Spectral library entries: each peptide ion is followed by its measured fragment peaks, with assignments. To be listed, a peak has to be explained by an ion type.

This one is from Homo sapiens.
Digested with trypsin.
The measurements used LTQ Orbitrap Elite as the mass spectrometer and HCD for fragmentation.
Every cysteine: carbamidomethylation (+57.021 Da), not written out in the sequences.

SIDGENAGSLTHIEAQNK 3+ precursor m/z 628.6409
(129.102 102) "y1-H2O"
(130.086 39) "y1-NH3"
(147.113 48) "y1"
(173.128 1000) "a2"
(201.123 140) "b2"
(216.098 63) "internal AGS"
(261.157 84) "y2"
(302.097 66) "internal DGE"
(460.250 71) "y4"
(589.296 94) "y5"
(599.315 51) "y11^2"
(634.826 42) "y12^2"
(691.851 55) "y13^2"
(702.375 60) "y6"
(784.895 42) "y15^2"
(833.382 39) "y16-H2O^2"
(839.434 99) "y7"
(842.394 100) "y16^2"
(940.489 96) "y8"
(1053.556 41) "y9"
(1197.623 85) "y11"
Confidence: very strong, 99%

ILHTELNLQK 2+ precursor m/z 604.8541
(129.102 820) "y1-H2O"
(130.086 608) "y1-NH3"
(147.113 1000) "y1"
(199.180 316) "a2"
(258.144 803) "y2-NH3"
(364.233 440) "b3"
(482.764 648) "y8-H2O^2"
(491.769 928) "y8^2"
(539.308 269) "y9-H2O^2"
(744.425 281) "y6"
(821.446 369) "b7"
(845.469 910) "y7"
(982.527 379) "y8"
Confidence: very strong, 99%

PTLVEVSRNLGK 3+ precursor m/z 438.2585
(129.102 237) "y1-H2O"
(130.086 160) "y1-NH3"
(147.113 249) "y1"
(171.112 630) "a2"
(181.097 223) "b2-H2O"
(185.165 335) "internal LV-CO"
(187.144 860) "internal TL-CO"
(197.128 144) "internal TL-H2O"
(199.108 266) "b2"
(201.123 132) "internal VE-CO"
(204.134 213) "y2"
(213.160 218) "internal LV"
(215.140 500) "internal TL"
(229.118 159) "internal VE"
(294.182 87) "y5^2"
(312.191 96) "b3"
(387.233 108) "y7^2"
(451.755 208) "y8^2"
(498.774 125) "b9^2"
(501.290 632) "y9^2"
(557.829 307) "y10^2"
(587.356 111) "y5"
(608.353 198) "y11^2"
(657.361 119) "y6-NH3"
(674.396 392) "y6"
(773.463 364) "y7"
(884.485 138) "y8-H2O"
(902.504 1000) "y8"
(1001.572 673) "y9"
Confidence: very strong, 99%

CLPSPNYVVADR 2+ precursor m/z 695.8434
(133.043 90) "a1"
(157.097 98) "internal PS-CO"
(175.119 116) "y1"
(185.092 98) "internal PS"
(212.103 52) "internal PN"
(246.127 938) "a2"
(274.122 157) "b2"
(361.183 39) "y3"
(371.174 21) "b3"
(375.166 45) "internal PNY"
(460.250 86) "y4"
(467.243 281) "y8^2"
(474.234 31) "internal PNYV"
(510.758 45) "y9^2"
(559.317 108) "y5"
(722.385 89) "y6"
(836.423 88) "y7"
(916.450 18) "y8-NH3"
(933.477 373) "y8"
(1020.513 122) "y9"
(1117.563 1000) "y10"
Confidence: very strong, 99%

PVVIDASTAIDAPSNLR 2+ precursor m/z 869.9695
(169.133 611) "a2"
(175.120 71) "y1"
(185.164 40) "internal VI-CO"
(197.128 1000) "b2"
(213.157 35) "internal VI"
(296.197 819) "b3"
(328.187 67) "internal VID"
(381.283 83) "a4"
(409.280 112) "b4"
(524.307 145) "b5"
(586.331 217) "y5"
(595.341 89) "b6"
(657.366 820) "y6"
(772.392 284) "y7"
(836.448 52) "b9-H2O"
(885.479 234) "y8"
(956.513 291) "y9"
(1057.559 269) "y10"
(1144.594 441) "y11"
(1215.637 362) "y12"
(1312.653 43) "y13-H2O"
(1330.656 643) "y13"
(1443.737 450) "y14"
(1542.806 266) "y15"
Confidence: very strong, 99%

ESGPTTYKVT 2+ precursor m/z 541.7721
(120.065 1000) "y1"
(127.086 320) "internal GP-CO"
(136.075 224) "Y immonium"
(155.081 232) "internal GP"
(189.087 341) "a2"
(199.071 328) "b2-H2O"
(201.123 258) "y2-H2O"
(217.081 159) "b2"
(219.134 266) "y2"
(292.165 479) "internal YK"
(347.229 337) "y3"
(393.213 156) "internal TYK"
(405.223 443) "y7^2"
(454.192 196) "b5-H2O"
(492.284 319) "y4-H2O"
(510.294 296) "y4"
(591.313 203) "internal PTTYK"
(593.329 301) "y5-H2O"
(611.341 388) "y5"
(712.383 343) "y6"
(809.438 154) "y7"
(866.460 187) "y8"
(945.464 167) "b9-H2O"
Confidence: very strong, 99%